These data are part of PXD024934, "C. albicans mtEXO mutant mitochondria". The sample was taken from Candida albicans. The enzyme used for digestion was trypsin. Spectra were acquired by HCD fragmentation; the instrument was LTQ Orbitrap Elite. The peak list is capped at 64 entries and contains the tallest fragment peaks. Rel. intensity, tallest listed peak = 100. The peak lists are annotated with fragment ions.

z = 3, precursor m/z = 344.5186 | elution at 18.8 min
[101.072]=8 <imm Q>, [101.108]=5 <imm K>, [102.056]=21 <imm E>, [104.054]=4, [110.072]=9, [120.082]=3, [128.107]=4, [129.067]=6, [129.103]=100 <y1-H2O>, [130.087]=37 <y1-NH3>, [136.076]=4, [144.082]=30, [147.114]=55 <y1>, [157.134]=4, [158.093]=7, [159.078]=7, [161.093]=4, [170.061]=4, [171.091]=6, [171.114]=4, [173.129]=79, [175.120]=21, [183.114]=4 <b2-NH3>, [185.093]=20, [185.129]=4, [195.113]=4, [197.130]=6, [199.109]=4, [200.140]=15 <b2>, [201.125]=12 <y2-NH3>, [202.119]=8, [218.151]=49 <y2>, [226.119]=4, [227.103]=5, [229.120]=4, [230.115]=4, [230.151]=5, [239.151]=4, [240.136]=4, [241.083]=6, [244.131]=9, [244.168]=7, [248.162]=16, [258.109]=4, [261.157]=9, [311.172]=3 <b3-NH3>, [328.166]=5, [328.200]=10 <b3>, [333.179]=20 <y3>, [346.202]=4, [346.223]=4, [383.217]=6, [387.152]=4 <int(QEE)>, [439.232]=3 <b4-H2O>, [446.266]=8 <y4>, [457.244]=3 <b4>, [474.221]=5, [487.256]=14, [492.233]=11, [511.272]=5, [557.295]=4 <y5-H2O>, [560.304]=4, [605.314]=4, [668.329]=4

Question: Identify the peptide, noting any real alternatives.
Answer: AKQEELDAK (high, 99%)

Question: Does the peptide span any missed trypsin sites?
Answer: Missed sites: 1, after K2.

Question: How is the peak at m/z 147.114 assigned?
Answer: m/z 147.114 corresponds to y1, i.e. the last residue (K), charge 1+.

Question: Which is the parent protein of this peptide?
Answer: Mitochondrial 54S ribosomal protein YmL25 (CAALFM_CR10830CA, A0A1D8PUC5), residues 113 to 121.